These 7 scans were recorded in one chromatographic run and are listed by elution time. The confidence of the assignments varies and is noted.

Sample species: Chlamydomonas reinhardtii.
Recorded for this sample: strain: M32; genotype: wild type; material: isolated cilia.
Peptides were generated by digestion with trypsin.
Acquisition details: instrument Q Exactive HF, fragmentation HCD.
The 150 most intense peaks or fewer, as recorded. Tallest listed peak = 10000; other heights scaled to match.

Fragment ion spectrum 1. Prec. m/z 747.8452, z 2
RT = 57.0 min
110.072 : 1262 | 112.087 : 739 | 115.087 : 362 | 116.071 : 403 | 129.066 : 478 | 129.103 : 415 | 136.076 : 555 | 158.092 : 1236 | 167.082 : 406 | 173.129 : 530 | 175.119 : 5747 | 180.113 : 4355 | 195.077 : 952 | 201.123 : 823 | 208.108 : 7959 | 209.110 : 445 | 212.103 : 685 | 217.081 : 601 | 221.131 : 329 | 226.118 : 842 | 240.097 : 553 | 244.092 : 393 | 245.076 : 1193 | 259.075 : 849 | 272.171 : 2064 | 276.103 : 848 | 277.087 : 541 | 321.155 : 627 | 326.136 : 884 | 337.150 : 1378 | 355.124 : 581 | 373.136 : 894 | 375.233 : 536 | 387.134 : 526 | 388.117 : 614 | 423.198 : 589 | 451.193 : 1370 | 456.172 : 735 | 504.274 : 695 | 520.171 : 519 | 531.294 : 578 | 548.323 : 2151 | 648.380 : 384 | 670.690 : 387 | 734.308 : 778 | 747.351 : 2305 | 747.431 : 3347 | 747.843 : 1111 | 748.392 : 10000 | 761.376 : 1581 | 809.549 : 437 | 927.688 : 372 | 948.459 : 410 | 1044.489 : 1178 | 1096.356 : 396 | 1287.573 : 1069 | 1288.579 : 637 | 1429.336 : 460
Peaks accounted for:
mz,ion
175.119,y1
375.233,y3
504.274,y4
761.376,y6
1044.489,y9
226.118,b2
337.150,b3
451.193,b4
734.308,b7
158.092,y1-17
208.108,b2-18
423.198,a4
747.843,precursor(2+)
173.129,int(SL-28)
201.123,int(SL)
212.103,int(NP)
217.081,int(ES)
244.092,int(DQ)
355.124,int(DQE-18)
373.136,int(DQE)
112.087,imm R-17
209.110,b2-18 iso1
Ranking:
1. QPE[-18.0106]NPADQEESLR: 75%

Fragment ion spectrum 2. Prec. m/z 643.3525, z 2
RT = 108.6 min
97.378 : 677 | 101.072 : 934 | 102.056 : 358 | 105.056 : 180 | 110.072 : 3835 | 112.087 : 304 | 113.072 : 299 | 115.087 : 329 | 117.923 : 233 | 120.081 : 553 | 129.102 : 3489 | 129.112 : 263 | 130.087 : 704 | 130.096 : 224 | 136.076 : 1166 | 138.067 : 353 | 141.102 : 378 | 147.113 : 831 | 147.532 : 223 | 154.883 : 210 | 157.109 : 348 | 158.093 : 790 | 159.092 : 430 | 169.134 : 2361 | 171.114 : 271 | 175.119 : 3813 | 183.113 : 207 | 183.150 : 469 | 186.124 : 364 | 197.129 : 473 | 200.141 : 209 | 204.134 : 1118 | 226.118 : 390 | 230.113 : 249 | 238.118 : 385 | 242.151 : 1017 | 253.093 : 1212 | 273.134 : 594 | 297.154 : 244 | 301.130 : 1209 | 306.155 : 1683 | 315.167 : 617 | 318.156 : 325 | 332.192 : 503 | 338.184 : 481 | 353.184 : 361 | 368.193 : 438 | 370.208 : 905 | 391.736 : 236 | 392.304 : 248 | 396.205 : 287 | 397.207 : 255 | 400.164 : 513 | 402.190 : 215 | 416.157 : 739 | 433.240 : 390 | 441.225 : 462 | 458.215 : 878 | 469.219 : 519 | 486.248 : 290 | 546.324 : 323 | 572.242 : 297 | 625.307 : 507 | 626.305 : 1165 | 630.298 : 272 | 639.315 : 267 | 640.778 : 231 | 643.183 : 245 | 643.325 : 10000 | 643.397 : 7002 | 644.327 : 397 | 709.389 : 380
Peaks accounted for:
mz,ion
147.113,y1
204.134,y2
332.192,y3
433.240,y4
546.324,y5
709.389,y6
197.129,b2
129.102,y1-18
130.087,y1-17
186.124,y2-18
315.167,y3-17
169.134,a2
416.157,int(DHY)
101.072,imm Q
110.072,imm H
136.076,imm Y
Ranking:
1. PVKDHYLTQGK: 95%

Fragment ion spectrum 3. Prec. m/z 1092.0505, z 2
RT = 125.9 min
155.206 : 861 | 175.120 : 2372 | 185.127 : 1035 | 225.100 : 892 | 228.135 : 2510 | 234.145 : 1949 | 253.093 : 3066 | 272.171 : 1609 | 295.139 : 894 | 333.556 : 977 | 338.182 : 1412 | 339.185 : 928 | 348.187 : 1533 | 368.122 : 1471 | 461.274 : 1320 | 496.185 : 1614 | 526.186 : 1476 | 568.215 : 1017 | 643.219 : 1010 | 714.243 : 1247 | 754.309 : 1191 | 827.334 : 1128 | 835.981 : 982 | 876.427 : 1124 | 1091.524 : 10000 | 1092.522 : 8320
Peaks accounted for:
mz,ion
234.145,y2
348.187,y3
461.274,y4
253.093,b2
368.122,b3
496.185,b4
643.219,b5
714.243,b6
827.334,b7
225.100,a2
185.127,int(AL)
228.135,int(LN)
Ranking:
1. DHDQM[+15.9949]ALIQNNAVALALNSK isolated at M+1: 40%
2. DHDQM[+15.9949]ALIQN[+0.9840]NAVALALNSK: 25%
3. DHDQM[+15.9949]ALIQNN[+0.9840]AVALALNSK: 20%
4. DHDQM[+15.9949]ALIQ[+0.9840]NNAVALALNSK: 5%
A deamidated peptide is hard to tell from a heavier isotope of the unmodified one.

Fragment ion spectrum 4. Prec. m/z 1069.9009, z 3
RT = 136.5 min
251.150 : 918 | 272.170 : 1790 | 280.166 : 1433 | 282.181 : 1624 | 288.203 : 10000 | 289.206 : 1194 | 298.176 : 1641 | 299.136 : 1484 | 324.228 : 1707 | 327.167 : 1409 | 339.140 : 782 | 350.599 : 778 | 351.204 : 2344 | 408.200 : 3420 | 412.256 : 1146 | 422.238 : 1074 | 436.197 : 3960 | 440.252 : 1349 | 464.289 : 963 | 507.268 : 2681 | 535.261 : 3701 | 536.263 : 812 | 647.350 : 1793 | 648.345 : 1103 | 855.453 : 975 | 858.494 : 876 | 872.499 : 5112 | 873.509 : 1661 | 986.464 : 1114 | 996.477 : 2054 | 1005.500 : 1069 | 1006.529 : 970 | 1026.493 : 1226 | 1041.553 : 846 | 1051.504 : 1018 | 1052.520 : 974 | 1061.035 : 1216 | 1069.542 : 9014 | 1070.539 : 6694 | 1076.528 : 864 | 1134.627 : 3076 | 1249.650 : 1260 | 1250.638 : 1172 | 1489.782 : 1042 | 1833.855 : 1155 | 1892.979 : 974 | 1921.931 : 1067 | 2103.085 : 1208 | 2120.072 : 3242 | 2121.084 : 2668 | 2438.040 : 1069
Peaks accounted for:
mz,ion
288.203,y2
647.350,y5
872.499,y7
1134.627,y9
1249.650,y10
2120.072,y18
327.167,b4
440.252,b5
2103.085,y18-17
422.238,b5-18
412.256,a5
280.166,int(LPS-18)
282.181,int(APL)
298.176,int(LPS)
299.136,int(PSN)
324.228,int(PLL)
339.140,int(SNH)
436.197,int(PSNH)
535.261,int(PSNHV)
289.206,y2 iso1
536.263,int(PSNHV) iso1
873.509,y7 iso1
2121.084,y18 iso1
Ranking:
1. ASAPLLPSNHVPTITTYGHDYVPKPFDLR isolated at M+1: 65%
2. ASAPLLPSN[+0.9840]HVPTITTYGHDYVPKPFDLR: 25%
A deamidated peptide is hard to tell from a heavier isotope of the unmodified one.

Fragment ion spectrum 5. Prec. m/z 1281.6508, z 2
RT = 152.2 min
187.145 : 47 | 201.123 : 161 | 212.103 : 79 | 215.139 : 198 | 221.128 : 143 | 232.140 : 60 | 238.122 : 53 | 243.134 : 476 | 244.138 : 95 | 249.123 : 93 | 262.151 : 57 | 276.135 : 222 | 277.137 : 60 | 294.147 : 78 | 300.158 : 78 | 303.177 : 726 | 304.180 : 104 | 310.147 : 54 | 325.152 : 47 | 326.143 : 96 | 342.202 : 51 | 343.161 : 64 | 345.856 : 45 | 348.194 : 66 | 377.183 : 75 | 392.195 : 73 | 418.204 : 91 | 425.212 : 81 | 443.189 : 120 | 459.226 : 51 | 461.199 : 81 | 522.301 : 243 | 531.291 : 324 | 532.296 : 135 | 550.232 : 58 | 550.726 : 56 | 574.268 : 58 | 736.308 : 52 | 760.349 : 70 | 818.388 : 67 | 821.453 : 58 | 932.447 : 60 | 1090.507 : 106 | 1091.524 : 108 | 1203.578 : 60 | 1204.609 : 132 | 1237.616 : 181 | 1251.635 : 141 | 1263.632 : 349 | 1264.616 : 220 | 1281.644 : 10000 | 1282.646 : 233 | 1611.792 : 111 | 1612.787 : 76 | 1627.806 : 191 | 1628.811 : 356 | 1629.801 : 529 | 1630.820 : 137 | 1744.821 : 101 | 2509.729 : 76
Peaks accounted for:
mz,ion
232.140,y2
303.177,y3
418.204,y4
531.291,y5
818.388,y8
932.447,y9
1090.507,y11
1203.578,y12
243.134,b2
342.202,b3
1627.806,b15
215.139,a2
326.143,int(PNN)
343.161,int(QVD)
348.194,int(VTF)
377.183,int(TFQ)
425.212,int(PNNV)
244.138,b2 iso1
304.180,y3 iso1
532.296,y5 iso1
1628.811,b15 iso1
1629.801,b15 iso2
Ranking:
1. IEVTFQVDPNNVLSANATDLDAGR isolated at M+3: 80%

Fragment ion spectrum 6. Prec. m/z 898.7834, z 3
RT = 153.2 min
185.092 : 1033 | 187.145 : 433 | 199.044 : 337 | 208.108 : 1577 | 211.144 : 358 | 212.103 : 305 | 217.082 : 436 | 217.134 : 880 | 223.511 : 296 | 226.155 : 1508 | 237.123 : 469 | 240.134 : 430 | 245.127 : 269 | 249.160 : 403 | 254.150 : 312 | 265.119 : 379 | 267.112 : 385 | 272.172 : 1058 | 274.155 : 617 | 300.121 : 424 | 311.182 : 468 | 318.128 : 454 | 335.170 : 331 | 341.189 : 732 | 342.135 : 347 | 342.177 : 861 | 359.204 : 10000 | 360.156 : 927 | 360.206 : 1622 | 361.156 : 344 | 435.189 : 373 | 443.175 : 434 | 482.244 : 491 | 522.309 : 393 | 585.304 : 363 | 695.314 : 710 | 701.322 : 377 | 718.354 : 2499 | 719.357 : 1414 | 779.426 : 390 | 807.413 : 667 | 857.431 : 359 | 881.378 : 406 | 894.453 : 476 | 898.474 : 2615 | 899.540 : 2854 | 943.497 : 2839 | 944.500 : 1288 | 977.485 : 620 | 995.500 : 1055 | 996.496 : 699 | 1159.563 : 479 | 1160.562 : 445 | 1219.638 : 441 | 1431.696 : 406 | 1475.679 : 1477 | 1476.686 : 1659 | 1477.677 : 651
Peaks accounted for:
mz,ion
359.204,y3
718.354,y6
943.497,y8
1219.638,y10
894.453,b9
995.500,b10
1475.679,b14
245.127,y2-17
341.189,y3-18
342.177,y3-17
701.322,y6-17
208.108,b2-18
695.314,b7-17
807.413,b8-18
977.485,b10-18
1159.563,b21-18(2+)
185.092,int(PS)
211.144,int(IP)
217.082,int(TD)
226.155,int(PK)
237.123,int(TY-28)
240.134,int(GIS[-18.0106])
265.119,int(TY)
300.121,int(DPS)
318.128,int(TTD)
360.156,int(PFD)
435.189,int(S[-18.0106]TYT)
585.304,int(PKPFD)
360.206,y3 iso1
361.156,int(PFD) iso1
719.357,y6 iso1
944.500,y8 iso1
996.496,b10 iso1
1476.686,b14 iso1
Ranking:
1. QPGPFQGIS[-18.0106]TYTTDYIPKPFDPSR: 15%
2. QPGPFQGIST[-18.0106]YTTDYIPKPFDPSR: 10%
The doubt is over which residue is modified.

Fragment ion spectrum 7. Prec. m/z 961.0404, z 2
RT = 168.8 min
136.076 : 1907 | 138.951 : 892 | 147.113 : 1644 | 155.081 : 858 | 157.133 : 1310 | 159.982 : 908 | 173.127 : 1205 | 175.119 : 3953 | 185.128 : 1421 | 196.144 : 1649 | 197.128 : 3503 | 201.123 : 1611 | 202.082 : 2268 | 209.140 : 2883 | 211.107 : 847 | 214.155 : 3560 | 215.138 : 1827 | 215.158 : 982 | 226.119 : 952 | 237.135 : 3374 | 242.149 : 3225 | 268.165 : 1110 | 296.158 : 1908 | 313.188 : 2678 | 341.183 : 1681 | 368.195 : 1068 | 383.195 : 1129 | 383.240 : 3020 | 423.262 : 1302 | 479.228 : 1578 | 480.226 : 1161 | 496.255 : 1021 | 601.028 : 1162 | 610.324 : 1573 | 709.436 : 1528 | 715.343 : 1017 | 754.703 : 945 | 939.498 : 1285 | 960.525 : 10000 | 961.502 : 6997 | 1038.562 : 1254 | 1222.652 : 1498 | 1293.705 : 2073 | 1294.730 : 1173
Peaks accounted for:
mz,ion
147.113,y1
383.240,y3
709.436,y6
939.498,y8
1038.562,y9
1293.705,y12
242.149,b2
313.188,b3
296.158,b3-17
383.195,b4-17
496.255,b5-18
610.324,b6-17
214.155,a2
960.525,precursor(2+)
215.158,a2 iso1
Ranking:
1. QLASNIAALVDDLNVHVK isolated at M+1: 90%